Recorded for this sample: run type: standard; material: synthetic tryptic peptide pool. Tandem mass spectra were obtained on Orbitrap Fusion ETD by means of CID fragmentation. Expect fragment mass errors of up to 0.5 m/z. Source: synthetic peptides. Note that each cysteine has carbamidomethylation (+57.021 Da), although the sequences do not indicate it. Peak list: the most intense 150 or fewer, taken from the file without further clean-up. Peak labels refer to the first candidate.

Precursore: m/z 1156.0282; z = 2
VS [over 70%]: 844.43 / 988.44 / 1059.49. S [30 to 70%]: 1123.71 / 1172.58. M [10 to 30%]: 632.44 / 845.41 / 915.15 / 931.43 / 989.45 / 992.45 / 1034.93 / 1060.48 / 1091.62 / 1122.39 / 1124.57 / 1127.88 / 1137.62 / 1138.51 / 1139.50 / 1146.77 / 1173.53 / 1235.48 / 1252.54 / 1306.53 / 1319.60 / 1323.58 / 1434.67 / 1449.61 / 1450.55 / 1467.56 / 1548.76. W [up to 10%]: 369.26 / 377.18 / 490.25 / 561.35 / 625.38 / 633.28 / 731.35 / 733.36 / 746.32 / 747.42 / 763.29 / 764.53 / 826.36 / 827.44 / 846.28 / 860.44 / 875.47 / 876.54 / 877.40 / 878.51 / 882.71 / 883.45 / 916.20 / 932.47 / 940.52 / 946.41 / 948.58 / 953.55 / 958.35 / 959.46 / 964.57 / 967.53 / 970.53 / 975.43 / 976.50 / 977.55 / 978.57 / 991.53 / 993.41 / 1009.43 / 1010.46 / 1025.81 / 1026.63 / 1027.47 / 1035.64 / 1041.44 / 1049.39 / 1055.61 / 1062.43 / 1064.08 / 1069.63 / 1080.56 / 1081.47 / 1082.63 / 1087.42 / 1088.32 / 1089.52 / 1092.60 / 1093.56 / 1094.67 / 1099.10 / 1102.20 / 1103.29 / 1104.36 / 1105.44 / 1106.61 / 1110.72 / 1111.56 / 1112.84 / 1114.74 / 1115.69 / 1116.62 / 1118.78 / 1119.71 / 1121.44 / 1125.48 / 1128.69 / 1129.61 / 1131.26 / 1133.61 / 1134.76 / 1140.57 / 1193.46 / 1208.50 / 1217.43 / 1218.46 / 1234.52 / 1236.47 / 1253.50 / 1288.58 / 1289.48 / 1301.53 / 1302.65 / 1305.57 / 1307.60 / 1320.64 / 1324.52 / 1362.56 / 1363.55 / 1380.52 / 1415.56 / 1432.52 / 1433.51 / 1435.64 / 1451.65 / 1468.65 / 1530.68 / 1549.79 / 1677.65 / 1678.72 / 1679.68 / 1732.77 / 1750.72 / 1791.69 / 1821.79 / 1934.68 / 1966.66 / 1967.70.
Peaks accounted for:
mz,ion
377.18,y3
490.25,y4
561.35,y5
632.44,y6
747.42,y7
844.43,y8
931.43,y9
988.44,y10
1059.49,y11
1172.58,y12
1319.60,y13
1434.67,y14
1548.76,y15
1034.93,y19²⁺
763.29,b6
877.40,b7
992.45,b8
1252.54,b10
1323.58,b11
1380.52,b12
1467.56,b13
1679.68,b15
1750.72,b16
1821.79,b17
826.36,y8-H2O
970.53,y10-H2O
1041.44,y11-H2O
1530.68,y15-H2O
746.32,b6-NH3
975.43,b8-NH3
1121.44,b9-H2O
1122.39,b9-NH3
1234.52,b10-H2O
1235.48,b10-NH3
1305.57,b11-H2O
1306.53,b11-NH3
1362.56,b12-H2O
1363.55,b12-NH3
1449.61,b13-H2O
1450.55,b13-NH3
1732.77,b16-H2O
1146.77,p-H2O²⁺
633.28,y6 isotope
845.41,y8 isotope
932.47,y9 isotope
976.50,b8-NH3 isotope
989.45,y10 isotope
993.41,b8 isotope
1060.48,y11 isotope
1173.53,y12 isotope
1236.47,b10-NH3 isotope
1253.50,b10 isotope
1307.60,b11-NH3 isotope
1320.64,y13 isotope
1324.52,b11 isotope
1435.64,y14 isotope
1451.65,b13-NH3 isotope
1468.65,b13 isotope
1549.79,y15 isotope
Putative IDs:
1) LEYNNENDFLAGSPDAAIDSR: 0.99
Calculated mass: 2310.0400 Da; Precursor error: +0.8 ppm; Precursor neutral mass: 2310.042 Da; Specificity: one end was not made by the enzyme; Stretches of unproven order: L1-E2, Y3-E6, D19-R21